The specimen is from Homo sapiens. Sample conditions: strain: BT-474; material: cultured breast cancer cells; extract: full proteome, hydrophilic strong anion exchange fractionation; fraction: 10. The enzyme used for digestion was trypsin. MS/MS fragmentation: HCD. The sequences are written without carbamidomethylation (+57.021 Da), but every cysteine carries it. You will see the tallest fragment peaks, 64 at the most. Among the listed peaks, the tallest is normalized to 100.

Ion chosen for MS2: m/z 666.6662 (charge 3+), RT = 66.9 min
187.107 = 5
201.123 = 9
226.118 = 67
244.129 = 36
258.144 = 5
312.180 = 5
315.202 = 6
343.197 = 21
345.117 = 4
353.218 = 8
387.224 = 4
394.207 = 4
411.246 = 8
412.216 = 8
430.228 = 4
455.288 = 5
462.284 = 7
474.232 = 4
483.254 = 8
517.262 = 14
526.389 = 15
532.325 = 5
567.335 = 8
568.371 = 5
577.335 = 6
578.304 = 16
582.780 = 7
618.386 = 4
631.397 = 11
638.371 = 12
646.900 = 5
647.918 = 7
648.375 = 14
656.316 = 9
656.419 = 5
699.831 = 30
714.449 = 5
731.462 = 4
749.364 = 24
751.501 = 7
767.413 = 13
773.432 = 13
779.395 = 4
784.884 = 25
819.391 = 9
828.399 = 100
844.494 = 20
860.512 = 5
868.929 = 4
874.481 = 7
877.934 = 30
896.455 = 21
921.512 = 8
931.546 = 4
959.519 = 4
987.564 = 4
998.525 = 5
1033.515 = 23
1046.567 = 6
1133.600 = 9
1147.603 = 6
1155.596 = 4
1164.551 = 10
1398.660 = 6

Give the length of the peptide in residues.
Its length is 18 residues.

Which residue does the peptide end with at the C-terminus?
R (arginine).

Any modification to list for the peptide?
Yes. Modification(s): carbamylation on the N-terminus.

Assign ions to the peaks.
y2 +HR 312.180
y3 +V 411.246
y5 +GV 567.335
y6 +A 638.371
y7 +E 767.413
y8 +E 896.455
y9 +H 1033.515
y9^2+ 517.262
y10 +M 1164.551
y10^2+ 582.780
y11^2+ +F 656.316
y12 +S 1398.660
y12^2+ 699.831
y13^2+ +V 749.364
y14^2+ +A 784.884
y15^2+ +S 828.399
y16^2+ +V 877.934
b2 +[+43.0058]-SL 244.129
b3 +V 343.197
b4 +S 430.228
y15-H2O^2+ 819.391
y16-H2O^2+ 868.929
b2-H2O 226.118
b4-H2O 412.216
b5-H2O 483.254
a3 315.202
internal VS 187.107
internal VSA 258.144

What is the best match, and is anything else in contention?
[+43.0058]-SLVSAVSFMHEEAGVVHR (0.99)

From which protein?
Ribosomal protein S6 kinase alpha-4 (RPS6KA4, O75676), residues 512 to 529.

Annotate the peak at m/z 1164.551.
The peak at m/z 1164.551 belongs to y10, i.e. the last 10 residues (MHEEAGVVHR), charge 1+.